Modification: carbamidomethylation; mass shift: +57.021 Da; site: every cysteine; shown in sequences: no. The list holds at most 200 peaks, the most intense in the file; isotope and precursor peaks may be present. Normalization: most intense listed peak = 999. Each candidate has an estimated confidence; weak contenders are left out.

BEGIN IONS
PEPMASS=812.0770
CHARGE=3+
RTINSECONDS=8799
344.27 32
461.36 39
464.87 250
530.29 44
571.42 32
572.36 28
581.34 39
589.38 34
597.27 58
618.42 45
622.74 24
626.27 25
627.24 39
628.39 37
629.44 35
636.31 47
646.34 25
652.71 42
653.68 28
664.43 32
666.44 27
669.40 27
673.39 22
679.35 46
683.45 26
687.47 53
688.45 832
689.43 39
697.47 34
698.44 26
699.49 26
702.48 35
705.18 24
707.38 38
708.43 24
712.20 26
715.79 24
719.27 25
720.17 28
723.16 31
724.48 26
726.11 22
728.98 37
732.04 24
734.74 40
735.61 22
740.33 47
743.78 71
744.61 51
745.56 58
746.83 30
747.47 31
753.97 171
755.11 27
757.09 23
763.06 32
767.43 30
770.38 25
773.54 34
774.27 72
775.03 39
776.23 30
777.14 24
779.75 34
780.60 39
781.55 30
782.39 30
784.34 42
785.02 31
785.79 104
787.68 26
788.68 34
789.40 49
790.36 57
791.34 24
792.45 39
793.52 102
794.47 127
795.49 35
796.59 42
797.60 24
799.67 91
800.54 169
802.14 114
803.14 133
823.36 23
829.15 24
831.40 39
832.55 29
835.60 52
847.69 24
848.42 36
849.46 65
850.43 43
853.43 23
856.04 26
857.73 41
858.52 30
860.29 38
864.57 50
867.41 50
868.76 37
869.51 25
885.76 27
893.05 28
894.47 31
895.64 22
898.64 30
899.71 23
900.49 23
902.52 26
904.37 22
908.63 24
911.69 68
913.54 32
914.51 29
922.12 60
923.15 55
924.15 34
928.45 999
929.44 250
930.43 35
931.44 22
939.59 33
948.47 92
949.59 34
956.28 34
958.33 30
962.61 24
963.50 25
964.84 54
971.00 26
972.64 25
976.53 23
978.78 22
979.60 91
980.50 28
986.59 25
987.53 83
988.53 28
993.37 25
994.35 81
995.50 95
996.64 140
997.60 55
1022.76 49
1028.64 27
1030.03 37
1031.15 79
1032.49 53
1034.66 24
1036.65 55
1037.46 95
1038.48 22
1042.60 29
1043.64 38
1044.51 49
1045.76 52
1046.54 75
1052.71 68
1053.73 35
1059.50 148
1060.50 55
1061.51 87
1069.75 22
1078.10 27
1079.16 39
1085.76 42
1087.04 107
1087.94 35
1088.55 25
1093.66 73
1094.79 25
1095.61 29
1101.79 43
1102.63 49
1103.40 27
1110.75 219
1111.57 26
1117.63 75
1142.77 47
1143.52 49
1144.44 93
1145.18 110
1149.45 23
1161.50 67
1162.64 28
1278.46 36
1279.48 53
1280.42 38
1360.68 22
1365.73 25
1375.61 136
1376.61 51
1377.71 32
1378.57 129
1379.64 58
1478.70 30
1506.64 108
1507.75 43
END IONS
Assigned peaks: 464.87 (y_8^2+); 589.38 (y_5); 636.31 (b_5); 688.45 (b_12^2+); 753.97 (b_13^2+); 793.52 (b_14-18^2+); 800.54 (y_14^2+); 831.40 (y_7); 928.45 (y_8); 929.44 (y_8 M+1); 948.47 (b_8); 949.59 (b_8 M+1); 987.53 (b_17^2+); 1037.46 (y_18-17^2+ or y_18-18^2+); 1059.50 (y_9); 1060.50 (y_9 M+1); 1061.51 (b_9); 1110.75 (y_19^2+); 1144.44 (b_20^2+); 1375.61 (b_12); 1376.61 (b_12 M+1); 1506.64 (b_13); 1507.75 (b_13 M+1)
Top candidate: TIEYEAQLIENAMPELQSNIK
Probability: 99%
Modified residues: none
Molecular formula: C106H172N26O37S
Precursor error: -0.2 ppm
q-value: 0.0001
Order taken from the database: T1-I2, E3-E5, A6-Q7, E10-A12, E15-L16, S18-I20

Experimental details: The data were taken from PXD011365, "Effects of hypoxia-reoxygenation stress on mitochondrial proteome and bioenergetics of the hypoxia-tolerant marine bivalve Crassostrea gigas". The analysed material came from Magallana gigas. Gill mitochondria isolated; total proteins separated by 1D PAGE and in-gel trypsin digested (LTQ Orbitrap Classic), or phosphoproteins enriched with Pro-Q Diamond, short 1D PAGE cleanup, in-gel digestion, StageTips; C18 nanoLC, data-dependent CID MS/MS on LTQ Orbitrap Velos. Protein cleavage by trypsin. Fragmentation was carried out by CID. Fragment m/z values are accurate only to about 0.5.